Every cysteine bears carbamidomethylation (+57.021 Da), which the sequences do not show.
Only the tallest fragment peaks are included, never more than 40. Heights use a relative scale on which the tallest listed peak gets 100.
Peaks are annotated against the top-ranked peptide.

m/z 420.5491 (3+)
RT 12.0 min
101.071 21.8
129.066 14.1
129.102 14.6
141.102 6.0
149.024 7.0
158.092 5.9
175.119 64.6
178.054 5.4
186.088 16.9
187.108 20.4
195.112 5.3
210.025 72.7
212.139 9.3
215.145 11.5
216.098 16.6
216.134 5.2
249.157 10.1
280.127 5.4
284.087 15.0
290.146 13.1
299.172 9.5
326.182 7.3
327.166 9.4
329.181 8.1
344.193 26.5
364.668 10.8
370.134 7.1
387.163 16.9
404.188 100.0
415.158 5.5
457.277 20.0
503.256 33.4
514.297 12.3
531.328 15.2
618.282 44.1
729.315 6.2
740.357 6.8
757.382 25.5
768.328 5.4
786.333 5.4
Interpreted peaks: 175.119 = y1 +R | 290.146 = y2 +D | 404.188 = y3 +N | 503.256 = y4 +V | 618.282 = y5 +D | 216.134 = b2 +KS | 344.193 = b3 +Q | 457.277 = b4 +L | 514.297 = b5 +G | 757.382 = b7 +QD | 158.092 = y1-NH3 | 387.163 = y3-NH3 | 729.315 = y6-NH3 | 364.668 = y6-H2O²⁺ | 786.333 = y7-NH3 | 326.182 = b3-H2O | 327.166 = b3-NH3 | 740.357 = b7-NH3 | 186.088 = int. GQ | 216.098 = int. SQ | 299.172 = int. QLG | 329.181 = int. SQL | 101.071 = imm Q
Top candidate: KSQLGQDVNDR
Probability: 99%
Lower-ranked matches: none
Monoisotopic mass: 1258.6266 Da | Precursor error: -0.9 ppm | Observed mass: 1258.625 Da

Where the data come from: The biological material was derived from Salmo salar. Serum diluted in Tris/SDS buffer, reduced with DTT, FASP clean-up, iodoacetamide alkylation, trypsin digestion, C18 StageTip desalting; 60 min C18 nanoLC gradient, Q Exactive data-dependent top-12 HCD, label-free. Digestion was done with trypsin. Instrument = Q Exactive; fragmentation = HCD.